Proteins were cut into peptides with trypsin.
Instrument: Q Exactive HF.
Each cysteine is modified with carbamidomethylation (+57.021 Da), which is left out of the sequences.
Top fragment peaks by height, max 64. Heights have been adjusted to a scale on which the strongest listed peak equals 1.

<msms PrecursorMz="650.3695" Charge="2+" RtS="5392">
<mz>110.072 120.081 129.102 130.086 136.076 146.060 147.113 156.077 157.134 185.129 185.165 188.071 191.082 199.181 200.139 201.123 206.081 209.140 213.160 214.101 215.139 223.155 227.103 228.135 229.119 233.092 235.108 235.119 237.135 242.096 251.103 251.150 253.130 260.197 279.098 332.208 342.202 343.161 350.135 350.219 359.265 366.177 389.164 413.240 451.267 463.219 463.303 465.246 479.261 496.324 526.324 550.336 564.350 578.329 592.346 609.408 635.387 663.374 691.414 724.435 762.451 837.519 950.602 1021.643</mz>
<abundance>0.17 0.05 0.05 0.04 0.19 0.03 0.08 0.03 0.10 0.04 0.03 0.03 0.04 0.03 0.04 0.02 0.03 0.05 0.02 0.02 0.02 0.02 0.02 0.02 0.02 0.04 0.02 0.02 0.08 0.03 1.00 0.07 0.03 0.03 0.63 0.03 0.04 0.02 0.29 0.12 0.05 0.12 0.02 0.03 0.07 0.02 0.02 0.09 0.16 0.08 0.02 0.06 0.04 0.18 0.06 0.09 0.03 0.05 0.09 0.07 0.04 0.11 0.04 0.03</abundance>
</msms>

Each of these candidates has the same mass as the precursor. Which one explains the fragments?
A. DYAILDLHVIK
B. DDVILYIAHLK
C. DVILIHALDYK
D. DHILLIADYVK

A.

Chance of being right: 0.99
Explained peaks: 110.072 is immonium H, 129.102 is y1-H2O, 130.086 is y1-NH3, 136.076 is immonium Y, 147.113 is y1, 157.134 is internal AI-CO, 185.129 is internal AI, 185.165 is internal VI-CO, 201.123 is internal LD-CO, 209.140 is internal HV-CO, 213.160 is internal VI, 223.155 is internal LH-CO, 229.119 is internal LD, 235.108 is internal YA, 237.135 is internal HV, 251.103 is a2, 251.150 is internal LH, 260.197 is y2, 279.098 is b2, 342.202 is internal ILD, 350.135 is b3, 350.219 is internal LHV, 359.265 is y3, 366.177 is internal DLH, 413.240 is internal AILD, 463.219 is b4, 463.303 is internal LHVI, 465.246 is internal DLHV, 479.261 is internal LDLH, 496.324 is y4, 609.408 is y5, 724.435 is y6, 837.519 is y7, 950.602 is y8, 1021.643 is y9